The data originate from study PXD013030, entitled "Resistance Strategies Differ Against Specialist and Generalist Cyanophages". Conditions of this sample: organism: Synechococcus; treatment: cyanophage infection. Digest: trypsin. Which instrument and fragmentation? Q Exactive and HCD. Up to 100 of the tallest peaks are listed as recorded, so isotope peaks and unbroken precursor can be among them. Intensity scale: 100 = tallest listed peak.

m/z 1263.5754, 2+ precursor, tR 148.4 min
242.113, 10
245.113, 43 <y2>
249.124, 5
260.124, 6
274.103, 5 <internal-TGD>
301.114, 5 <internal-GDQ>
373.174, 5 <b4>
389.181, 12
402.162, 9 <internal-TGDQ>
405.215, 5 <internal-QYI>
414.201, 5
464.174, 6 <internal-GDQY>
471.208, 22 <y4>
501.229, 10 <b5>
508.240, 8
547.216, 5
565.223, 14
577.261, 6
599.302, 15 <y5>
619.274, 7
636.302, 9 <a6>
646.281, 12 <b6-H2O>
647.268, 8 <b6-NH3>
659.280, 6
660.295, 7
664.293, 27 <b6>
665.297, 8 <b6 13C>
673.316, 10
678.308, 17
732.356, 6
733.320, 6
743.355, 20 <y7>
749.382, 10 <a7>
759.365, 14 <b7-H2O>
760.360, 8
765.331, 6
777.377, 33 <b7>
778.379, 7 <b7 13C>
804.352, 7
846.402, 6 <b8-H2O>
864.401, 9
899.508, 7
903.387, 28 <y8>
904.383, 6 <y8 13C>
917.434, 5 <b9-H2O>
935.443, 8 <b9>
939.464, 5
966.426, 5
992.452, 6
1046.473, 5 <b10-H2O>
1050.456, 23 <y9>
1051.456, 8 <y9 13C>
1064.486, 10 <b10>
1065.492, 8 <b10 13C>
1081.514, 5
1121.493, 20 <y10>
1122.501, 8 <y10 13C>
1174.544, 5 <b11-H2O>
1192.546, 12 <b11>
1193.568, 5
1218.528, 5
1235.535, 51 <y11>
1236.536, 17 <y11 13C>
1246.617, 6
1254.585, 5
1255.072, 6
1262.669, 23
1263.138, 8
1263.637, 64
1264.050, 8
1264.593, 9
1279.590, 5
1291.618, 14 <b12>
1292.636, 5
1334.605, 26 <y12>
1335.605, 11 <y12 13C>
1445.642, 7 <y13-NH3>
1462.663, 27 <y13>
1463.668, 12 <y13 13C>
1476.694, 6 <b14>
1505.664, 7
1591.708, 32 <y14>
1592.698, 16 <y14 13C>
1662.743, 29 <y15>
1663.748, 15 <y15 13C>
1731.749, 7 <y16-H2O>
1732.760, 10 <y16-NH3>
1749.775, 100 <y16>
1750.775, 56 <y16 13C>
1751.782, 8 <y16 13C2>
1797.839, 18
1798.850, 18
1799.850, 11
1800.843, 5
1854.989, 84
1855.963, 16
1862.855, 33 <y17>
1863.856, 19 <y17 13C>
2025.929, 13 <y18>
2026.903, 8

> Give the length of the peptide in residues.
Residues: 23.

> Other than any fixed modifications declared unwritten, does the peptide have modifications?
Yes, it bears carbamidomethylation on C16.

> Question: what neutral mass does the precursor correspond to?
2525.136 Da, where the mass equals 2 times (m/z − 1.00728).

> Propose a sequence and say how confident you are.
VTGDQYISAEQVNAFC[Carbamidomethyl]GSKPEPE, firm, 99%

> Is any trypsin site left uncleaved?
Missed cleavages: none.

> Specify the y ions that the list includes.
y2, y4, y5, y7, y8, y9, y10, y11, y12, y13, y14, y15, y16, y17 and y18.

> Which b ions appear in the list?
b4, b5, b6, b7, b9, b10, b11, b12 and b14.

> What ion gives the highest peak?
m/z 1749.775 = y16; the last 16 residues (SAEQVNAFCGSKPEPE), charge 1+.